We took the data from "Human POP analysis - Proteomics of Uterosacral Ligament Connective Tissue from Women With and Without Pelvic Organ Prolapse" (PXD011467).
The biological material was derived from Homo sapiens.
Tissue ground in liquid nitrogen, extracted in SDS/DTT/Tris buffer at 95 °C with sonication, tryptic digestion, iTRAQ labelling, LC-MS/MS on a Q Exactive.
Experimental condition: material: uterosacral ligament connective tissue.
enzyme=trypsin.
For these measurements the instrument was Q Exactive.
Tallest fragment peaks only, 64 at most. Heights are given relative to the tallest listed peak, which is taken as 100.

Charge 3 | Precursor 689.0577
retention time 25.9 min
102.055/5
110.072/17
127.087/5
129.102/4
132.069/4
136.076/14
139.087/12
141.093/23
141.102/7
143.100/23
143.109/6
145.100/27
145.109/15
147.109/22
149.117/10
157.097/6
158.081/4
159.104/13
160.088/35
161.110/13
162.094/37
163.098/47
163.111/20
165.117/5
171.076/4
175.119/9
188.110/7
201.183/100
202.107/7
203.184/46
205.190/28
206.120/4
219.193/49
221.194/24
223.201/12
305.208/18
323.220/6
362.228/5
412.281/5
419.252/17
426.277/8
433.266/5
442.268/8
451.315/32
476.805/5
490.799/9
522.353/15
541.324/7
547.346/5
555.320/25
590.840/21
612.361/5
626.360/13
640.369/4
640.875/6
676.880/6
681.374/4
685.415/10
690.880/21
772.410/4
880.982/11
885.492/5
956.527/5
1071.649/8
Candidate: [iTRAQ8plex]-NK[iTRAQ8plex]EEAAEYAK[iTRAQ8plex] [99%]
Mods: an iTRAQ 8-plex tag on the N-terminus, an iTRAQ 8-plex tag on K2 and an iTRAQ 8-plex tag on K10; Calculated mass: 2064.1619 Da; Intensity explained: 23%; Backbone bonds with an ion: 9 of 9; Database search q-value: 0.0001; Source protein: Small ribosomal subunit protein eS6 (RPS6, P62753); Protein's organism: Homo sapiens; Precursor neutral mass: 2064.151 Da; Stretches of unproven order: none
Ion assignments: y1+ (451.315), b4++ (555.320), b5++ (590.840), b7++ (690.880), whole tag (305.208), b1+ (419.252), y2+ (522.353), Imm-Y (136.076), b6++ (626.360), y3+ (685.415), b3++ (490.799), b2++ (426.277), Imm-E (102.055), y5+ (885.492), y6+ (956.527), b8++ (772.410)